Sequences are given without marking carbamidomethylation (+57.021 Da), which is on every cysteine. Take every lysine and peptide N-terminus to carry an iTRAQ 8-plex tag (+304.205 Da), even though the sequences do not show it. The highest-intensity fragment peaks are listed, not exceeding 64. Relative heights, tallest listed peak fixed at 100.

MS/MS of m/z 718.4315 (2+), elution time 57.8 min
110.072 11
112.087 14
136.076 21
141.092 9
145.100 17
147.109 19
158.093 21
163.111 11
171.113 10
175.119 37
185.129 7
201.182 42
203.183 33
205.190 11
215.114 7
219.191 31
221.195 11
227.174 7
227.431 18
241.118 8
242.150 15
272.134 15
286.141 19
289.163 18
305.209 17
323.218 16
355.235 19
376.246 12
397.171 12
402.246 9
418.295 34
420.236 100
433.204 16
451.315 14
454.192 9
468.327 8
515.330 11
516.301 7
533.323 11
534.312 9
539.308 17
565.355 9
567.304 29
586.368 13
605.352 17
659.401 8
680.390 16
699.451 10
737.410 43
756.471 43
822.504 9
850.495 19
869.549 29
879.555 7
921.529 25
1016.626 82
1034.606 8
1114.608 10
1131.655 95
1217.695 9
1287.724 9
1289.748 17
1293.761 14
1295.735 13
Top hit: DFLGLALLGGR
Chance of being right: 99%
Mods: only the fixed ones
Molecular formula: C59[13C]7H110N17[15N]O17
Calculated monoisotopic mass: 1434.8502 Da
Error: -1.2 ppm
Matched intensity: 51%
Bond coverage: 9 of 10
Species: Capra hircus
Precursor neutral mass: 1434.848 Da
Order taken from the database: none
Assigned peaks:
112.087,imm R-NH3
158.093,y1-NH3
171.113,internal-LG
175.119,y1
185.129,internal-LA
215.114,y2-NH3
227.174,internal-LL
242.150,internal-GLA
272.134,y3-NH3
289.163,y3
305.209,cleaved tag
355.235,internal-LGLA
402.246,y4
420.236,b1
515.330,y5
539.308,a2
567.304,b2
586.368,y6
680.390,b3
699.451,y7
737.410,b4
756.471,y8
822.504,a5
850.495,b5
869.549,y9
921.529,b6
1016.626,y10
1034.606,b7

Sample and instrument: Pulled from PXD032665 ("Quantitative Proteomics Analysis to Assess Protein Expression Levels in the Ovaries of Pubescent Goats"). The sample analysed here came from Capra hircus. Conditions of this sample: strain: Anhui white goat; material: ovary; itraq mix: prepubertal and pubertal ovaries. Protein digestion was performed with trypsin. Instrument: Q Exactive HF.